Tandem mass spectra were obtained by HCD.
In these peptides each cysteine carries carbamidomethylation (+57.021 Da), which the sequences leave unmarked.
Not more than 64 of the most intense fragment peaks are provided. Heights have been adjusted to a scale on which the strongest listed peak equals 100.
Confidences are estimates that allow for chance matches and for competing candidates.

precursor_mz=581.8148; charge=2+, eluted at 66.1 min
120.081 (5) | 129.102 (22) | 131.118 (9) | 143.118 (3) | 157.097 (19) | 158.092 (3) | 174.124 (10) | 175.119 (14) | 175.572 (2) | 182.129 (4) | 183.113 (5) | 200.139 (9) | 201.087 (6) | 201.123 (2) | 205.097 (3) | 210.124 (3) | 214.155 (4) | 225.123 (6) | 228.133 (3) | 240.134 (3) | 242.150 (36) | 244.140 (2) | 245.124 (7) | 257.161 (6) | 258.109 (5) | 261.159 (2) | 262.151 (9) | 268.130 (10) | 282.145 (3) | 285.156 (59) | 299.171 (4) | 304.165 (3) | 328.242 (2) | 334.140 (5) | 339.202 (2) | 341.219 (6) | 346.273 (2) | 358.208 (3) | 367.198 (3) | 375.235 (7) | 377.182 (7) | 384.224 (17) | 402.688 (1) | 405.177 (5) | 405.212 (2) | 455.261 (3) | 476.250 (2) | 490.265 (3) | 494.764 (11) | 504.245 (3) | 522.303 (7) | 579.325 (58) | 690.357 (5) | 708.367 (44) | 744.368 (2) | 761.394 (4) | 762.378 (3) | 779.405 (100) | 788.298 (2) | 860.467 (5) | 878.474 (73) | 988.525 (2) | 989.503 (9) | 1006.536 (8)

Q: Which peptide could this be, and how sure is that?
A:
1) [Carbamyl]-LQVAEGFISR	near certain, 99%

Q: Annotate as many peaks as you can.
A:
120.081  Imm-F
129.102  a1
157.097  b1
158.092  y1-17
175.119  y1
183.113  internal IS-18
200.139  internal QV-28
201.087  internal AE
201.123  internal IS
205.097  internal GF
228.133  internal QV
244.140  y2-18
245.124  y2-17
257.161  a2
258.109  internal AEG
261.159  internal FI
262.151  y2
268.130  b2-17
285.156  b2
299.171  internal QVA
334.140  internal EGF
358.208  y3-17
367.198  b3-17
375.235  y3
384.224  b3
405.177  internal AEGF
405.212  internal GFIS
455.261  b4
494.764  y9-18^2+
522.303  y4
579.325  y5
690.357  y6-18
708.367  y6
761.394  y7-18
762.378  y7-17
779.405  y7
860.467  y8-18
878.474  y8
989.503  y9-17
1006.536  y9

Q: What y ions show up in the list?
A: y1, y2, y3, y4, y5, y6, y7, y8 and y9.

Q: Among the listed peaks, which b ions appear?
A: b1, b2, b3 and b4.

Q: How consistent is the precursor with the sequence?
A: Using the theoretical m/z of 581.8144, one obtains an error of +0.7 ppm.

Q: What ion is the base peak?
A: m/z: 779.405 | Ion: y7 | Description: the last 7 residues (AEGFISR), charge 1+